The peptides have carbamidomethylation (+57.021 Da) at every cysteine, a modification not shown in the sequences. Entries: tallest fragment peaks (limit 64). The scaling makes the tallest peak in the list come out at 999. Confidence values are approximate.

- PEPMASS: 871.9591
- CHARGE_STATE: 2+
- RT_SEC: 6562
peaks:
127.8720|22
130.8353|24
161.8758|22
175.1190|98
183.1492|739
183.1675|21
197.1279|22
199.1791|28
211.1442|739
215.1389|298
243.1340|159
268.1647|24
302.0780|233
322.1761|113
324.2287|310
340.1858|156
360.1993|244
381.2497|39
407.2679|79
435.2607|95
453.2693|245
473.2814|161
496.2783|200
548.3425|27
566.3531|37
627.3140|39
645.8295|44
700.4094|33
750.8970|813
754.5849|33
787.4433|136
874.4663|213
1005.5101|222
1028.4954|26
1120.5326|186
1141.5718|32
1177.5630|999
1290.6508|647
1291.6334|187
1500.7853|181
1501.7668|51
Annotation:
- y1, 175.1190
- y3, 360.1993
- y4, 473.2814
- y6, 700.4094
- y7, 787.4433
- y8, 874.4663
- y9, 1005.5101
- y10, 1120.5326
- y11, 1177.5630
- y12, 1290.6508
- y12^2+, 645.8295
- y14, 1500.7853
- y14^2+, 750.8970
- b2, 243.1340
- b3, 340.1858
- b4, 453.2693
- b5, 566.3531
- b3-H2O, 322.1761
- b4-H2O, 435.2607
- b5-H2O, 548.3425
- a2, 215.1389
- internal IP-CO, 183.1492
- internal IP, 211.1442
- internal IPI, 324.2287
- internal PIIG, 381.2497
- internal PIIGD, 496.2783
- internal PIIGDM, 627.3140
ID: EIPIIGDMSSNILGQR 99%
Mods: none; Precursor mass error: +0.2 ppm; Explained intensity: 90%; Cleavages seen: 12 of 15; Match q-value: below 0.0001; Protein's organism: Liquorilactobacillus hordei; Residues the ladder does not order: E1-I2, N11-I12, G14-Q15

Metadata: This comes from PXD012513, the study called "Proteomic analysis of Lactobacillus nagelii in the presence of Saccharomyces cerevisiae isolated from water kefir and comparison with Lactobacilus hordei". Sample details: organism: Liquorilactobacillus hordei; strain: TMW 1.1822; material: whole culture cells; treatment: none (single culture); time: 10 hour; medium: water kefir medium. Protease used: trypsin. Fragmentation: HCD; instrument: Q Exactive HF.